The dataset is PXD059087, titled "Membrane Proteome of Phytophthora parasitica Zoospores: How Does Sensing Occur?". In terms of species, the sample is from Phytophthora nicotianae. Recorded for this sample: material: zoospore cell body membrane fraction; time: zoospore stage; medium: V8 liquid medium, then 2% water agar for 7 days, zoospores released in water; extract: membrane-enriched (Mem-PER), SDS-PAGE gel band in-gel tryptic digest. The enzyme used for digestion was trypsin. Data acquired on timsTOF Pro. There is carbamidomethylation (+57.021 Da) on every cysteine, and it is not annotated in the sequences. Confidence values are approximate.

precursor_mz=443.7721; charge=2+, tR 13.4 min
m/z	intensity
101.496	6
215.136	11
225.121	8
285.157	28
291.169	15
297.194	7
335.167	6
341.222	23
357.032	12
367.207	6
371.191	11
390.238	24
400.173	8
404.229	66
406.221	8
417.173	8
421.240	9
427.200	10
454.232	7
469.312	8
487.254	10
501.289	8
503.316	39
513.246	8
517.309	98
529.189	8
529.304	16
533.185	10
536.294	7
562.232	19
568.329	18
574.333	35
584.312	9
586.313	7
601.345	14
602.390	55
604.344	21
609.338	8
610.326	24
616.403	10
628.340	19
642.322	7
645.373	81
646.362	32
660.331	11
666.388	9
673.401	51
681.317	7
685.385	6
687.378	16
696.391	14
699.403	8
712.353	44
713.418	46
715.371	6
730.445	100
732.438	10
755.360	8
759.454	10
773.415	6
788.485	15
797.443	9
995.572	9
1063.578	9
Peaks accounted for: 291.169 y3 +SGK; 390.238 y4 +V; 503.316 y5 +I; 602.390 y6 +V; 730.445 y7 +Q; 285.157 b3 +GVQ; 713.418 y7-NH3; 666.388 b7-NH3; 341.222 internal QVI
Best candidate: GVQVIVSGK
Est. probability: 98%
Also possible: none
Modified residues: none
Error: +1.4 ppm
Share of listed intensity explained: 27%
Bonds covered: 5 of 8